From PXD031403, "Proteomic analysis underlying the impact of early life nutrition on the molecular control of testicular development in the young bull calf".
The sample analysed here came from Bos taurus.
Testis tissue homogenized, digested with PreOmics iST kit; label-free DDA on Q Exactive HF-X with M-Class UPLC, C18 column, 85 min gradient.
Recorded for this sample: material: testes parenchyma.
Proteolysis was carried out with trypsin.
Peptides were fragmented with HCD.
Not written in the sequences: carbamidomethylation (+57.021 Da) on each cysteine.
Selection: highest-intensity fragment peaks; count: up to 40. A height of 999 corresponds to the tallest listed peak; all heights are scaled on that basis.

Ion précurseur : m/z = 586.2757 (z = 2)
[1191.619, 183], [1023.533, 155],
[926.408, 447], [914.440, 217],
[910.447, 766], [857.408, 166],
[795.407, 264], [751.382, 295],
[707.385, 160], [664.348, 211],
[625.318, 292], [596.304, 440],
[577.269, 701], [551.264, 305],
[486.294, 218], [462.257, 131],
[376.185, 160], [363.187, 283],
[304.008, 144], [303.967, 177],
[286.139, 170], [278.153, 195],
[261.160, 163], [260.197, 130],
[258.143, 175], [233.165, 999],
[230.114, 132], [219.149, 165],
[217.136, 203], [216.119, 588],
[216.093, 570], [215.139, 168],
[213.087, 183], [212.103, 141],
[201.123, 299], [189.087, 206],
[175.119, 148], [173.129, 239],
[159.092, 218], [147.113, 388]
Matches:
* QEYSLSWMK - near certain, 99%
Modifications: none | Molecular formula: C53H78N12O16S | Theoretical neutral mass: 1170.5379 Da | Intensity explained: 24% | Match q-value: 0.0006 | Organism: Bos taurus | Neutral mass: 1170.537 Da | Order not fixed by the main ion series: Q1-E2, S6-W7
Peaks accounted for: {"y1": 147.11, "imm W": 159.09, "a2": 230.11, "y2": 278.15, "y4": 551.26, "prec-H2O++": 577.27, "y5": 664.35, "y6": 751.38, "y7": 914.44}